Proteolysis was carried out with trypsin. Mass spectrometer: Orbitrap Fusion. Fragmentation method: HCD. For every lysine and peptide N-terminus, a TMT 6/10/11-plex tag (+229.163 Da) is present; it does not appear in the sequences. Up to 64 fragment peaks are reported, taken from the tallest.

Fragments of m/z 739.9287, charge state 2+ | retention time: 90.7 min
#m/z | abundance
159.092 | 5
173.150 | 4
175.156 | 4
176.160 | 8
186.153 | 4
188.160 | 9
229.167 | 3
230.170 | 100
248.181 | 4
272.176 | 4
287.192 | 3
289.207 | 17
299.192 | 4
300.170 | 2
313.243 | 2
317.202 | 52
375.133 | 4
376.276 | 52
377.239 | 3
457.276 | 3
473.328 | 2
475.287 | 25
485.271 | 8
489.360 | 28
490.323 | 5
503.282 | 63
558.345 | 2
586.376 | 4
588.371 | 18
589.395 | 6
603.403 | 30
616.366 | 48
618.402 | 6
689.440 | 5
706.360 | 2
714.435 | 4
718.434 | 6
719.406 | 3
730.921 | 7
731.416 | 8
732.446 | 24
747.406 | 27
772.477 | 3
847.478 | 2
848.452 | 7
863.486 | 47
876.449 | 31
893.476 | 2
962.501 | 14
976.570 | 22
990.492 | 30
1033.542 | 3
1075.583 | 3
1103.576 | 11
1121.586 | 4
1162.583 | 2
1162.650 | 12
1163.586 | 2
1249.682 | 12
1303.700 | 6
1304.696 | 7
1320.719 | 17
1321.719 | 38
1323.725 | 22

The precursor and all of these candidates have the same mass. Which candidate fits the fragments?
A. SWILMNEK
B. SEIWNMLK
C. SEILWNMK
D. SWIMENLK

Answer: D
Ion types: b and y; matched: 8 for A, 6 for B, 4 for C and 14 for D.

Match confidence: 99%
Matched peaks:
whole tag: 230.17
b2: 503.28
y1: 376.28
b1: 317.20
b3: 616.37
y5: 863.49
b5: 876.45
y3: 603.40
b6: 990.49
y2: 489.36
b4: 747.41
a2: 475.29
y4: 732.45
y6: 976.57
a3: 588.37
a1: 289.21
y7: 1162.65
b7: 1103.58
precursor-NH3²⁺: 731.42
b2-H2O: 485.27
precursor-H2O²⁺: 730.92
a5: 848.45
immonium W: 159.09
int MEN: 375.13
y3-NH3: 586.38
y4-H2O: 714.44
int WI-CO: 272.18
a7: 1075.58
int WI: 300.17
Another precursor seems to contribute: FLVEEDAEAM(+15.99)M(+15.99)AELK/3 at m/z 739.38, with b2 490.32, b3 589.40, y3 618.40, y4 689.44, b4 718.43, b5 847.48, b6 962.50, b7 1033.54, b8 1162.58